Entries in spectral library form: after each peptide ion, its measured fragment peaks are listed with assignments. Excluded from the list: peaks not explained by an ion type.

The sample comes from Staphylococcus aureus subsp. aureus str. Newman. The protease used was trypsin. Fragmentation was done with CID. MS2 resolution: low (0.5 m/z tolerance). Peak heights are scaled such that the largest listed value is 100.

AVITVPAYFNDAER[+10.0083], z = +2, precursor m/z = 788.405
466.3 [19] [b5-H2O];
484.2 [8] [b5];
546.7 [2] [y9++];
614.3 [1] [y5];
703.2 [4] [y12++];
761.4 [2] [y6];
924.5 [3] [y7];
962.6 [1] [b9];
1092.5 [100] [y9];
1093.6 [2] [y9 iso1];
1292.7 [2] [y11]
Est. probability: 99%

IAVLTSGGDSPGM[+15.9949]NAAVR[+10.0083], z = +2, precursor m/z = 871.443
480.3 [13] [b5-H2O];
540.4 [14] [y5];
681.4 [11] [b8-H2O];
729.7 [32] [y15++];
770.5 [17] [y16-H2O++];
779.4 [23] [y16++];
814.4 [30] [b9];
841.4 [100] [y8];
842.6 [12] [y8 iso1];
862.3 [21] [precursor-H2O++];
883.6 [13] [b10-H2O];
901.5 [22] [b10];
928.5 [46] [y9];
1043.5 [23] [y10];
1100.6 [26] [y11];
1157.7 [51] [y12];
1244.6 [42] [y13];
1345.7 [35] [y14];
1557.9 [10] [y16 or b17]
Est. probability: 90%
Other possibilities: IAVLTSGGDSP[+15.9949]GMNAAVR[+10.0083] (prob. 5%)